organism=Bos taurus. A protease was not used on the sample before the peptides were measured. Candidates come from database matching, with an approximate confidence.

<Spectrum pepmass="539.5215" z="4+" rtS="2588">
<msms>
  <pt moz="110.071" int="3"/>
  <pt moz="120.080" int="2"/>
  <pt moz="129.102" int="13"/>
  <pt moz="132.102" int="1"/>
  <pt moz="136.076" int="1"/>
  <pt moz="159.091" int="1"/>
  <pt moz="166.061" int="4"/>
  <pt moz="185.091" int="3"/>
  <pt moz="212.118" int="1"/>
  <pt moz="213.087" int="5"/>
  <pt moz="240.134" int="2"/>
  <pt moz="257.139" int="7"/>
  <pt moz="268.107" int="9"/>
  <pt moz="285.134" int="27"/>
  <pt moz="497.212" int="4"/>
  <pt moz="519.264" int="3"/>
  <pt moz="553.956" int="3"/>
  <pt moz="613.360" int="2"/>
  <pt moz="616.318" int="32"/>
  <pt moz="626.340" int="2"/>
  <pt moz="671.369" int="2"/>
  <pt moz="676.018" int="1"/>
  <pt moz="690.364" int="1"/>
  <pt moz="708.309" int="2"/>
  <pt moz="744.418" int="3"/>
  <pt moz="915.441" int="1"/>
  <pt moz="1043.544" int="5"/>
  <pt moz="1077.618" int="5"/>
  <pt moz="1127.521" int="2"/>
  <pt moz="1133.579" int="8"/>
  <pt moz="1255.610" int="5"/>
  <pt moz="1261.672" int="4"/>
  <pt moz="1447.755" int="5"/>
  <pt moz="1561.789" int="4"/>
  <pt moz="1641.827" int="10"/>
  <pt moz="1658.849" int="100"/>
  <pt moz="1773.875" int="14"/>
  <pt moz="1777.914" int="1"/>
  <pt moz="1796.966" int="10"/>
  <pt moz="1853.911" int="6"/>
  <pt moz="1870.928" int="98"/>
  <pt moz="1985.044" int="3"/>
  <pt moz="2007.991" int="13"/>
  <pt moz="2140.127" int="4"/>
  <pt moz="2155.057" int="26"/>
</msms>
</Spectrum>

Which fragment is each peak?
Imm-H = 110.071, Imm-F = 120.080, Imm-W = 159.091, int PD-CO = 185.091, int PD = 213.087, a2 = 257.139, b2 = 285.134, b4 = 497.212, y4 = 519.264, y5 = 616.318, b6 = 708.309, y6 = 744.418, y9 = 1133.579, y10 = 1261.672, y11 = 1447.755, y12 = 1561.789, y13-NH3 = 1641.827, y13 = 1658.849, y14 = 1773.875, y15-NH3 = 1853.911, y15 = 1870.928, y16 = 2007.991, prec = 2155.057

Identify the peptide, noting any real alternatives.
FHPDPNWKNFQKPGTWR
P(correct): 99%